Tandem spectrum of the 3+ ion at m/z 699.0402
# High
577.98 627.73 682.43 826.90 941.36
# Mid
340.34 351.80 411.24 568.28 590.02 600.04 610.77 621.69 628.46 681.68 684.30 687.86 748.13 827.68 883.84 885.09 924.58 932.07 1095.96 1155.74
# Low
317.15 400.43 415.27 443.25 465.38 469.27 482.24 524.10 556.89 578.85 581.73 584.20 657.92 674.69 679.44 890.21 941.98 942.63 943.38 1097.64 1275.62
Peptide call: TINNGTLQVPGANIHYQVR
Reliability: 0.90
Monoisotopic mass: 2094.0970 Da; Precursor mass error: +0.8 ppm; From protein: Uncharacterized hydrolase YraK (yraK, O07937)
What each peak is:
  351.80 y5++
  415.27 a4
  443.25 b4
  465.38 y7++
  482.24 b5-H2O
  577.98 y10++
  584.20 b6-NH3 or b12++
  590.02 y16+++
  627.73 y11++ or y17+++
  684.30 y5-H2O
  748.13 y13++
  826.90 y15++
  883.84 y16++
  932.07 y17-H2O++
  941.36 y17++ or b9

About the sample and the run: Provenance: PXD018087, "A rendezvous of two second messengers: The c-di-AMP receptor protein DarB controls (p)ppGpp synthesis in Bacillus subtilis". Sample: Bacillus subtilis subsp. subtilis str. 168. The study sought binding partners of the c-di-AMP receptor protein DarB in Bacillus subtilis. His-tagged DarB immobilised on a Ni-NTA column was incubated with B. subtilis crude extract, with an empty vector column as control. In vivo, Strep-tagged DarB or an empty vector was enriched from cells grown at low or high potassium, and co-eluting proteins were identified by LC-MS/MS of gel bands. Sample details: strain: 168; material: affinity pull-down eluate; extract: SDS-PAGE gel band, in-gel trypsin digest. enzyme=trypsin. For these spectra the fragmentation method was CID. MS2 resolution: low (0.5 m/z tolerance).